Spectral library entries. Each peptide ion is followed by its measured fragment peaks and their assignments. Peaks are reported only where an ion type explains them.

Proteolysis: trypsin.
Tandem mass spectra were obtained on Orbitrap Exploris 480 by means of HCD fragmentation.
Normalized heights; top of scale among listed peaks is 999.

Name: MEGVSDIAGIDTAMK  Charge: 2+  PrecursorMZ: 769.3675
129.101|563 [y1-H2O] 130.085|127 [y1-NH3] 147.112|245 [y1] 157.096|145 [int. GV] 171.111|85 [int. GI]
187.070|114 [int. EG] 233.094|594 [a2] 244.127|80 [int. GVS] 261.089|830 [b2] 268.126|78 [int. EGV-H2O]
278.151|156 [y2] 286.138|112 [int. EGV] 318.109|999 [b3] 349.189|99 [y3] 357.174|123 [int. DIAG]
387.184|82 [int. SDIA] 450.235|294 [y4] 565.261|276 [y5] 678.347|80 [y6] 735.364|466 [y7]
806.401|616 [y8] 919.481|309 [y9] 1034.506|251 [y10] 1121.541|877 [y11] 1277.629|301 [y13]
Match probability: 0.99

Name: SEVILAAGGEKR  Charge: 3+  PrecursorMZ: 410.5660
158.092|161 [y1-NH3] 175.119|999 [y1] 189.087|667 [a2] 217.081|642 [b2] 303.213|151 [y2]
309.172|173 [y6++] 344.690|178 [y7++] 401.233|184 [y8++] 546.299|336 [y5] 617.334|435 [y6]
688.372|598 [y7] 801.454|340 [y8]
Match probability: 0.99

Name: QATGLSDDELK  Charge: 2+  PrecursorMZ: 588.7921
129.102|964 [y1-H2O] 130.086|376 [y1-NH3] 145.097|182 [int. AT-CO] 147.113|914 [y1] 155.081|562 [int. AT-H2O]
159.076|141 [int. TG] 172.108|518 [a2] 173.092|194 [int. AT] 173.128|354 [int. LS-CO] 182.093|304 [b2-H2O]
183.076|175 [b2-NH3] 200.103|282 [b2] 201.123|278 [int. LS] 260.197|453 [y2] 283.140|115 [b3-H2O]
284.123|230 [b3-NH3] 341.145|329 [b4-NH3] 371.230|133 [y3-H2O] 389.239|121 [y3] 447.133|198 [int. SDDE]
504.264|215 [y4] 579.783|352 [precursor-H2O++] 619.292|199 [y5] 706.324|999 [y6] 770.325|189 [b8-H2O]
819.411|277 [y7] 876.427|517 [y8] 899.374|333 [b9-H2O] 977.476|544 [y9] 1048.512|128 [y10]
Match probability: 0.99

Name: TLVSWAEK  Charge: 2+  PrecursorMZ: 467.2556
129.101|101 [y1-H2O] 130.085|24 [y1-NH3] 147.112|68 [y1] 159.091|94 [immonium W] 185.164|46 [int. LV-CO]
187.107|19 [int. VS] 187.143|999 [a2] 197.127|13 [b2-H2O] 201.086|17 [int. AE] 213.158|15 [int. LV]
215.138|228 [b2] 246.123|18 [int. SW-CO] 274.117|49 [int. SW] 276.154|74 [y2] 345.153|44 [int. SWA]
347.190|128 [y3] 355.174|57 [int. VSW-H2O] 373.185|27 [int. VSW] 387.163|21 [int. WAE] 444.220|30 [int. VSWA]
474.194|24 [int. SWAE] 533.267|74 [y4] 620.299|187 [y5] 701.356|17 [y6-H2O] 719.367|299 [y6]
832.450|29 [y7]
Match probability: 0.99

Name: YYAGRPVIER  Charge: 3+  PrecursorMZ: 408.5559
112.087|32 [immonium R-NH3] 129.066|18 [int. AG] 136.076|999 [immonium Y] 158.092|21 [y1-NH3] 169.133|10 [int. PV-CO]
175.119|153 [y1] 197.129|16 [int. PV] 207.112|33 [int. YA-CO] 235.108|17 [int. YA] 285.167|41 [int. AGR]
287.134|11 [y2-NH3] 299.139|139 [a2] 304.162|10 [y2] 307.187|38 [y5++] 376.725|15 [y6-NH3++]
413.747|46 [y7++] 417.246|17 [y3] 448.230|16 [int. YAGR] 449.266|436 [y8++] 522.282|10 [y9-NH3++]
530.798|298 [y9++] 613.366|154 [y5] 809.462|39 [y7-NH3] 880.498|16 [y8-NH3]
Match probability: 0.99